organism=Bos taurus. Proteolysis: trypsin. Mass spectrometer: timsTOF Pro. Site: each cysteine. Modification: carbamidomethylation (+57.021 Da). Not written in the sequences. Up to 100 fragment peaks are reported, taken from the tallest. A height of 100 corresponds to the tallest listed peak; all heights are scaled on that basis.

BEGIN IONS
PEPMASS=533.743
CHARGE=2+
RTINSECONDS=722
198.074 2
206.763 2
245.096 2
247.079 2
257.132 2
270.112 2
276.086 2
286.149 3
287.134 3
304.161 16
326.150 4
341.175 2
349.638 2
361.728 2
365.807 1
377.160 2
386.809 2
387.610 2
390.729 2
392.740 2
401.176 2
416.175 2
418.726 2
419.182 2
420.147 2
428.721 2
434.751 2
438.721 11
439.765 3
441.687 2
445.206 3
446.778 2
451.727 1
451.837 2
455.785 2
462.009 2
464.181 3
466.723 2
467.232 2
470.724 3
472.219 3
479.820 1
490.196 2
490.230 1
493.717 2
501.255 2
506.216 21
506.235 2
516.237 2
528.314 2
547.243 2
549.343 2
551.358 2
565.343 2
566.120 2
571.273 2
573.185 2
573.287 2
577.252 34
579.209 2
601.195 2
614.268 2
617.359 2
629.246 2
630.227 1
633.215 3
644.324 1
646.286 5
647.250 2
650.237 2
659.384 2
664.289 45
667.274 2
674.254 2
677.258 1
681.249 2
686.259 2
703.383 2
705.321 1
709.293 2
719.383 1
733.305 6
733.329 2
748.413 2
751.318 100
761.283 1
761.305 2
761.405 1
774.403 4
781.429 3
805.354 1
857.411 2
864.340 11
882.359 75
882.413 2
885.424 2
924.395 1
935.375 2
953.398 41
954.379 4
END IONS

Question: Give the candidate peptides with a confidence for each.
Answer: LAMSSASDER, probability 0.99

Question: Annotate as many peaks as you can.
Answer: y2 304.161 | y3 419.182 | y4 506.216 | y5 577.252 | y6 664.289 | y7 751.318 | y8 882.359 | y8(2+) 441.687 | y9 953.398 | b5 490.230 | y2-H2O 286.149 | y2-NH3 287.134 | y3-H2O 401.176 | y6-H2O 646.286 | y7-H2O 733.305 | y8-H2O 864.340 | y9-H2O 935.375 | b5-H2O 472.219

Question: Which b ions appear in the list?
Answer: b5.

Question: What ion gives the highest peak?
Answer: The annotation at m/z 751.318 is y7, which stands for the last 7 residues (SSASDER), charge 1+.

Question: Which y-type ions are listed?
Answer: y2, y3, y4, y5, y6, y7, y8 and y9.

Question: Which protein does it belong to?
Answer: Glypican-1 (GPC1, G3X745), residues 405 to 414.